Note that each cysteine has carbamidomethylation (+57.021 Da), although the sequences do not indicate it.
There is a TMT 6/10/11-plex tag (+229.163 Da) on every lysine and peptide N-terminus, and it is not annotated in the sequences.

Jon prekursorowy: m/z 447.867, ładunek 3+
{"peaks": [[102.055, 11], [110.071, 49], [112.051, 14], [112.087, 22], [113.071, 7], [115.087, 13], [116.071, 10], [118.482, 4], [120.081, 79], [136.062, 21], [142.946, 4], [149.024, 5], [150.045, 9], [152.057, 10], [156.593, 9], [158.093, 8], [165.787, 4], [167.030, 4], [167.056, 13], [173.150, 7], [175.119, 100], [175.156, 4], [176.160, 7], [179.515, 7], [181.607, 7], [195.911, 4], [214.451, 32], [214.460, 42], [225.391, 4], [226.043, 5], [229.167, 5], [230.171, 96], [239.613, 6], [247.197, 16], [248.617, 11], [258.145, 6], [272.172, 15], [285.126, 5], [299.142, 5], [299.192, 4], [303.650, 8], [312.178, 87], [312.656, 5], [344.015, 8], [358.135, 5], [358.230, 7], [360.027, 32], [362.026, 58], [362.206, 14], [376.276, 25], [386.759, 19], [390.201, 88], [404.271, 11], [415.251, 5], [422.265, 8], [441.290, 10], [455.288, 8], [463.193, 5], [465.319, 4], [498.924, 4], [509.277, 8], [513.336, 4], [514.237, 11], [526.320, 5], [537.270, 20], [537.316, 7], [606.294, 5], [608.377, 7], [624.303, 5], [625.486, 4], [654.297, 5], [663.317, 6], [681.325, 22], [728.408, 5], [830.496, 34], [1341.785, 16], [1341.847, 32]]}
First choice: CFSGM(+15.99)SDHR (firm)
Modifications: oxidation on M5; Formula: C51[13C]4H85N16[15N]O18S2; Monoisotopic mass: 1340.5804 Da; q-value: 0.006; Measured neutral mass: 1340.579 Da; Peptide ends: one end was not made by the enzyme; Stretches of unproven order: S6-D7
Identified fragments: [(110.07, "immonium H"), (112.09, "immonium R-NH3"), (120.08, "immonium F"), (156.59, "y2^2"), (158.09, "y1-NH3"), (175.12, "y1"), (230.17, "intact tag"), (248.62, "y4-H2O^2"), (312.18, "y2"), (362.21, "a1"), (390.20, "b1"), (509.28, "a2"), (514.24, "y4"), (537.27, "b2"), (606.29, "b3-H2O"), (624.30, "b3"), (654.30, "y6-CH4SO"), (663.32, "b4-H2O"), (681.33, "b4")]

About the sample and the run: The sample originates from Homo sapiens. For digestion, trypsin was used. Spectra were acquired on Q Exactive HF-X. Fragments with a clear isotope pattern were recalculated as singly charged ions.